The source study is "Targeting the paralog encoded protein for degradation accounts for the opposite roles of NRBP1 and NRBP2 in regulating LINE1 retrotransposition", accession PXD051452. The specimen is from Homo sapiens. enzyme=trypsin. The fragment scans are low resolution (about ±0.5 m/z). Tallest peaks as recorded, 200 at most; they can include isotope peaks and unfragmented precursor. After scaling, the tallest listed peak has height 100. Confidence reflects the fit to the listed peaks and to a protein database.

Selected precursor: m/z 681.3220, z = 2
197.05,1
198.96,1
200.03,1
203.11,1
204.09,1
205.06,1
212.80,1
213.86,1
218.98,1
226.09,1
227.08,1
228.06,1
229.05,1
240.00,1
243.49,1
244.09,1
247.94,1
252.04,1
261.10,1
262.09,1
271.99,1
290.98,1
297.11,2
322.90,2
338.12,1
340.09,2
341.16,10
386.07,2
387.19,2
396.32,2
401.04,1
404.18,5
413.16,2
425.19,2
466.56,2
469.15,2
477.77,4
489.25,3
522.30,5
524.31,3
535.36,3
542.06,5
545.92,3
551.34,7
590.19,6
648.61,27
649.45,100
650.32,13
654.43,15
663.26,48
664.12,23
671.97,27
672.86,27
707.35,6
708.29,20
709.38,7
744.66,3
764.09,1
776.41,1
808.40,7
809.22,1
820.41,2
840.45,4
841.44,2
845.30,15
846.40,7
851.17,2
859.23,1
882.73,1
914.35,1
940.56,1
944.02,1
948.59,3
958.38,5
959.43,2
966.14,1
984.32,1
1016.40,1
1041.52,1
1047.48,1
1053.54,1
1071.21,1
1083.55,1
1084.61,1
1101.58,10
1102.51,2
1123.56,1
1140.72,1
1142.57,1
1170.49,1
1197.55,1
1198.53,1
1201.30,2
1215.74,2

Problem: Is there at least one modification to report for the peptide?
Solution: Modified: yes (oxidation on M2 and methylation on E3).

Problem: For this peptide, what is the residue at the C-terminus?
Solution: Lysine (K)

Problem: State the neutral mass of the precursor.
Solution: That works out to 1360.629 Da: (m/z − 1.00728) × 2.

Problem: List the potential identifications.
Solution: LM[Oxidation]E[Methyl]LHGEGSSSGK - good

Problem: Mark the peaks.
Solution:
522.30,y6
708.29,y8 +GE
845.30,y9 +H
958.38,y10 +L
1101.58,y11 +E[Methyl]
551.34,y11^2
404.18,b3 +LM[Oxidation]E[Methyl]
654.43,b5 +LH
840.45,b7 +GE
489.25,a4
709.38,y8 13C
841.44,b7 13C
846.40,y9 13C
959.43,y10 13C
1102.51,y11 13C

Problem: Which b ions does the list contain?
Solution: b3, b5 and b7.

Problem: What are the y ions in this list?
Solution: y6, y8, y9, y10 and y11.

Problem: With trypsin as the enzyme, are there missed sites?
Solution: Count: 0.

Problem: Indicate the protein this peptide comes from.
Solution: Small ribosomal subunit protein eS1 (RPS3A, P61247), residues 228 to 240.